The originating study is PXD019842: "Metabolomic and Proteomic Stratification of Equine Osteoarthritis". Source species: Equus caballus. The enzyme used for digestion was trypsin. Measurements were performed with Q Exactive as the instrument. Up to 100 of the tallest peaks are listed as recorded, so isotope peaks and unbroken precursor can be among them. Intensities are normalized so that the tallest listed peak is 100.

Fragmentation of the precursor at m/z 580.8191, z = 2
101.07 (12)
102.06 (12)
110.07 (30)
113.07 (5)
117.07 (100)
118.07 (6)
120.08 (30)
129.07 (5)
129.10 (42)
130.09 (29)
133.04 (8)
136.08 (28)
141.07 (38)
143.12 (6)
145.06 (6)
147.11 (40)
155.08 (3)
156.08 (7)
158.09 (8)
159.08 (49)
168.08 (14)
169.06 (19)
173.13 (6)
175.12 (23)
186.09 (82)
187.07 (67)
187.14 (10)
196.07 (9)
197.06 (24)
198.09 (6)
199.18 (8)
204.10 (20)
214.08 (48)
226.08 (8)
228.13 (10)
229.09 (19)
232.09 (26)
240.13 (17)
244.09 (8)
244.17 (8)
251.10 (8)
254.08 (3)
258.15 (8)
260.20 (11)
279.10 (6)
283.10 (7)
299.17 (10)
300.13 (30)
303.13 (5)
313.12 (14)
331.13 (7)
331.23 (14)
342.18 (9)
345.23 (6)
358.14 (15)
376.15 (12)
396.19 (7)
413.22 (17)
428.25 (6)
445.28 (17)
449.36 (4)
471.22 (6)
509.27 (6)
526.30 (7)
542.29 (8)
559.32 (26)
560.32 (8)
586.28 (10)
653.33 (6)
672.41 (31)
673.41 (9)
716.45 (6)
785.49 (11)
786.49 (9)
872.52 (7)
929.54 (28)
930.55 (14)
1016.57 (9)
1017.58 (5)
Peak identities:
117.07  a1
118.07  a1 13C
129.10  y1-H2O
130.09  y1-NH3
145.06  b1
147.11  y1
204.10  a2
214.08  b2-H2O
232.09  b2
240.13  int GSL-H2O
258.15  int GSL
260.20  y2
299.17  int NAI
300.13  int NNA
331.23  y3
342.18  int LNN
358.14  b4-H2O
376.15  b4
413.22  int LNNA
428.25  y4-NH3
445.28  y4
471.22  b5-H2O
542.29  y5-NH3
559.32  y5
560.32  y5 13C
672.41  y6
673.41  y6 13C
785.49  y7
786.49  y7 13C
872.52  y8
929.54  y9
930.55  y9 13C
1016.57  y10
1017.58  y10 13C
Sequence: (cam)-SSGSLLNNAIK
Chance of being right: 0.90
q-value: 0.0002 | Species: Equus caballus